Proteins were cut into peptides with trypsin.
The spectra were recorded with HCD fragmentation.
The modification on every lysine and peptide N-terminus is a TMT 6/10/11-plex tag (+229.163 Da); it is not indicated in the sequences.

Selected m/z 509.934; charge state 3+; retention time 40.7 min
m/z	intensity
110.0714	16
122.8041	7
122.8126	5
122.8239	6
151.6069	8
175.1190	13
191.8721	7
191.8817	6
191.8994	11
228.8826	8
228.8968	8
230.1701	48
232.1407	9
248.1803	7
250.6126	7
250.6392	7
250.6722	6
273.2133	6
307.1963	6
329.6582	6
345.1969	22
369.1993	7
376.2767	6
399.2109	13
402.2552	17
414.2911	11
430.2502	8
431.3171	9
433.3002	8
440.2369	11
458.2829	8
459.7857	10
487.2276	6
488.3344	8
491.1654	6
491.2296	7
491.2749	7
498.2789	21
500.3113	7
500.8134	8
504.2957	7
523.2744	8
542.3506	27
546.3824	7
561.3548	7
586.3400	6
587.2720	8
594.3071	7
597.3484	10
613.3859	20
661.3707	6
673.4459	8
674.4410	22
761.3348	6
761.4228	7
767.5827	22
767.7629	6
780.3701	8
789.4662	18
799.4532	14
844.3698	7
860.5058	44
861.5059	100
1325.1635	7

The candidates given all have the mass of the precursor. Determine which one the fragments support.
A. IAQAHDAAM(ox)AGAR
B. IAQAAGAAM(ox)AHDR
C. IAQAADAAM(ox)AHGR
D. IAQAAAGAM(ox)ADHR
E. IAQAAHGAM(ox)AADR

C, which is IAQAADAAM(ox)AHGR. Series b and y, matched ions: 4 for A, 5 for B, 11 for C, 5 for D and 5 for E.

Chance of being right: 99%
Fragment matches: 110.0714 immonium H | 175.1190 y1 | 230.1701 whole tag | 232.1407 y2 | 329.6582 y6^2 | 369.1993 y3 | 414.2911 b2 | 440.2369 y4 | 523.2744 y5-CH4SO | 542.3506 b3 | 587.2720 y5 | 594.3071 y6-CH4SO | 613.3859 b4 | 780.3701 y8-CH4SO | 799.4532 b6 | 844.3698 y8